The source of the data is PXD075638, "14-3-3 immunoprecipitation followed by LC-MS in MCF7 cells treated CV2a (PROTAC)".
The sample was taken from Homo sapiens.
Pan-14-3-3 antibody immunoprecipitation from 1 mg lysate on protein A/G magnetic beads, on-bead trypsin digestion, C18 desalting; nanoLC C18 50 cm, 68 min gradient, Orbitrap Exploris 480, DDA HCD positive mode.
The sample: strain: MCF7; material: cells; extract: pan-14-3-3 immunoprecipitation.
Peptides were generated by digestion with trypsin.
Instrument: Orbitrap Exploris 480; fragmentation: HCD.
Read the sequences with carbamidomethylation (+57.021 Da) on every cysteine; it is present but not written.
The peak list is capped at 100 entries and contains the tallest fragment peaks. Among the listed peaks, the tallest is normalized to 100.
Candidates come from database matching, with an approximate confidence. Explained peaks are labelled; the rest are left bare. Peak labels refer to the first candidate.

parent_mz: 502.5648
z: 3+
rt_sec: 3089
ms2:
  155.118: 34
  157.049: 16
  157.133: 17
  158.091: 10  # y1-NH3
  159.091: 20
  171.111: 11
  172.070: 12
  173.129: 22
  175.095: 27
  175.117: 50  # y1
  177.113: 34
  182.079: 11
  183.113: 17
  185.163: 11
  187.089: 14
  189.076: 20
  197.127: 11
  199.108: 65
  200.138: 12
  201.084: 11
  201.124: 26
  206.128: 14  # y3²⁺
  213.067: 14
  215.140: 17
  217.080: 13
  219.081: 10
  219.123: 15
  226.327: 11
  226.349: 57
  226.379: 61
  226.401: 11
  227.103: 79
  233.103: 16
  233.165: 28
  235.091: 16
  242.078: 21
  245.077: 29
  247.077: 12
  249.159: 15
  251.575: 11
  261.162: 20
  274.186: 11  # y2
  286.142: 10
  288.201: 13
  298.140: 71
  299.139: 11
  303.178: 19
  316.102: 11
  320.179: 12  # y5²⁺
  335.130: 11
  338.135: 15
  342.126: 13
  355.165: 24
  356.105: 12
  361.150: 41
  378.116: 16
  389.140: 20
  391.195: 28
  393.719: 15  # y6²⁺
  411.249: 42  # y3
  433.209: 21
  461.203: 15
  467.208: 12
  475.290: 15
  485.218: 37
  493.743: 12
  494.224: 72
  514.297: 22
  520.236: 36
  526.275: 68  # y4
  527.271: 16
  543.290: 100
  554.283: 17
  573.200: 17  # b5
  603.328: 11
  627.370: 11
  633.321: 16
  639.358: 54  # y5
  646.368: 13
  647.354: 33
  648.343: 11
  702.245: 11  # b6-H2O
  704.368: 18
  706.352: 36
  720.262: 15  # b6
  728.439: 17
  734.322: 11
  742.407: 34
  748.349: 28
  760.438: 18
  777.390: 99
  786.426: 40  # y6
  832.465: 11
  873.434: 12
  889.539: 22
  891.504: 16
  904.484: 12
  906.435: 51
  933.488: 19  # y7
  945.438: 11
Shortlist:
1. CPEN[+0.9840]AFFLDHVR | 0.90
PTMs: deamidation on N4
Error: -2.9 ppm
Matched intensity: 16%
From protein: Unconventional myosin-Ic (MYO1C, O00159)
Protein's organism: Homo sapiens